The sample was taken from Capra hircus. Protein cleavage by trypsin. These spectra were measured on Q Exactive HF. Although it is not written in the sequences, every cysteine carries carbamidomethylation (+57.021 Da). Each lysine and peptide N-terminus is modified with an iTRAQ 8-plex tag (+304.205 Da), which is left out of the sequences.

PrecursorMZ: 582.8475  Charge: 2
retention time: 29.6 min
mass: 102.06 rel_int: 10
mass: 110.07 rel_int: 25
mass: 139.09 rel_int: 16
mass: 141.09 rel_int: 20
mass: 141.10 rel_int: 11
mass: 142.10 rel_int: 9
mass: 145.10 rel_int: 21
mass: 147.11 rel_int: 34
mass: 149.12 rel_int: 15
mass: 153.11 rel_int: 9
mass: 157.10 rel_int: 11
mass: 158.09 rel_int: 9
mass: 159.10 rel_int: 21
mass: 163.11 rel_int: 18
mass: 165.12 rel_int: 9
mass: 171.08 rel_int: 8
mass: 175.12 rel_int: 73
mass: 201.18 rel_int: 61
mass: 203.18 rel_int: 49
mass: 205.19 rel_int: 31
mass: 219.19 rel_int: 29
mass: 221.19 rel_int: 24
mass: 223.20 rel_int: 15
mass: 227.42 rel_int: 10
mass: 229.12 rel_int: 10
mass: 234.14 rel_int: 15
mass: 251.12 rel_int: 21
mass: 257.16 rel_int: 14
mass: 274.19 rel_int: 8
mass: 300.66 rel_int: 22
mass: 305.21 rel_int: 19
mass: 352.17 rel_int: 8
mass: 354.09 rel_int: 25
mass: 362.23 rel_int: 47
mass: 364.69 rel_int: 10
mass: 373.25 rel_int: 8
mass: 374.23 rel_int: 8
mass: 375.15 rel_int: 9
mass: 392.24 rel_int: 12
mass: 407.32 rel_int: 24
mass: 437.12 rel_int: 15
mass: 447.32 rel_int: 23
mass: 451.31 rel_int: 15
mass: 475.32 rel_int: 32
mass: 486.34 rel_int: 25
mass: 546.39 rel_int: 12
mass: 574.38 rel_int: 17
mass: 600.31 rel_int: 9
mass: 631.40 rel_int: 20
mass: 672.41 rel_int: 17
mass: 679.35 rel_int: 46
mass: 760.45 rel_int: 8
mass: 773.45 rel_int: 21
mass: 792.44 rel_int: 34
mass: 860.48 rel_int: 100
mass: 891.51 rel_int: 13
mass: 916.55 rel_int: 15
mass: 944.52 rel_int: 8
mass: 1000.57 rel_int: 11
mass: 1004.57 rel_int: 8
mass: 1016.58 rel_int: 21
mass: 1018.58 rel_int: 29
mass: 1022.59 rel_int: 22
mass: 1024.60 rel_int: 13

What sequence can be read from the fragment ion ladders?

For precursor m/z 582.8475 and charge 2+: neutral mass 1163.680 Da.

y series | from C-terminus | start H2O + H+ (19.018):
y1 175.12: +156.10 = R
y2 274.19: +99.07 = V
y3 373.25: +99.06 = V
y4 486.34: +113.09 = L/I
y? 672.41: +186.07 = a gap that fits W, or A + D, or E + G (order open)
y? 773.45: +101.04 = T
Spacing between the final y ion and MH+: 391.24 = S with the terminal +304.21

b ladder, starting at 1.007 for a proton, read from the N-terminus:
b1 392.24: +391.23 = S with the terminal +304.21
b? 679.35: +287.11 = a gap that fits T + W (order open)
b? 792.44: +113.09 = L/I
b? 891.51: +99.07 = V
Going from the last b ion to the whole peptide (MH+ minus water): 255.17 = a gap that fits R + V (order open)

These steps get as far as ST[186.07 Da]LVVR, leaving the gaps open. L is written for L/I.

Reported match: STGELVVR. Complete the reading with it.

GE weighs 186.064, for the gap of 186.07.
Calculated mass 1163.682 Da; observed 1163.680 Da.

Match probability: 99%
Peak annotations: 102.06 -> immonium E; 158.09 -> y1-17; 175.12 -> y1; 257.16 -> y2-17; 274.19 -> y2; 305.21 -> intact tag; 373.25 -> y3; 392.24 -> b1; 486.34 -> y4; 672.41 -> y6; 679.35 -> b4; 773.45 -> y7; 792.44 -> b5; 891.51 -> b6